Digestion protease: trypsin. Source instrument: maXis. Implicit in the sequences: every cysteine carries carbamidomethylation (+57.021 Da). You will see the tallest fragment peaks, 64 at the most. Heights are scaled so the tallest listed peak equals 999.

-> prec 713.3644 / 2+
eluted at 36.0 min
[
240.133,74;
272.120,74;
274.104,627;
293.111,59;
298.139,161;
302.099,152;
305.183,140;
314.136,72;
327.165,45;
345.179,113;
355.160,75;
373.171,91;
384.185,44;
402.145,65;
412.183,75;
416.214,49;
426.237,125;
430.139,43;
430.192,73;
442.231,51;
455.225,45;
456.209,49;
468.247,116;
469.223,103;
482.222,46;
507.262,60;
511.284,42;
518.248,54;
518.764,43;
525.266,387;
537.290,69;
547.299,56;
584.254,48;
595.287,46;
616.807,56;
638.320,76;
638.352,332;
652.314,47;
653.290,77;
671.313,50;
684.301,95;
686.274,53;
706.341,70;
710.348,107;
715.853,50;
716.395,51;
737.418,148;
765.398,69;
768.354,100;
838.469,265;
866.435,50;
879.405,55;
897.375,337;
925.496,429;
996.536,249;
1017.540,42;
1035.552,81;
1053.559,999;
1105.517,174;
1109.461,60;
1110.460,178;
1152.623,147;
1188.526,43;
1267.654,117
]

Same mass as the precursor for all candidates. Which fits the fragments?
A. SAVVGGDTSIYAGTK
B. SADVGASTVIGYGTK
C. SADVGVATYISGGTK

Candidate B.

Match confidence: firm, 99%
Explained peaks: 274.104 b3, 305.183 y3, 345.179 a4, 355.160 b4-H2O, 373.171 b4, 412.183 b5-H2O, 430.192 b5, 468.247 y4, 507.262 y5-H2O, 518.764 y11-NH3²⁺, 525.266 y5, 638.352 y6, 737.418 y7, 838.469 y8, 925.496 y9, 996.536 y10, 1035.552 y11-H2O, 1053.559 y11, 1152.623 y12, 1267.654 y13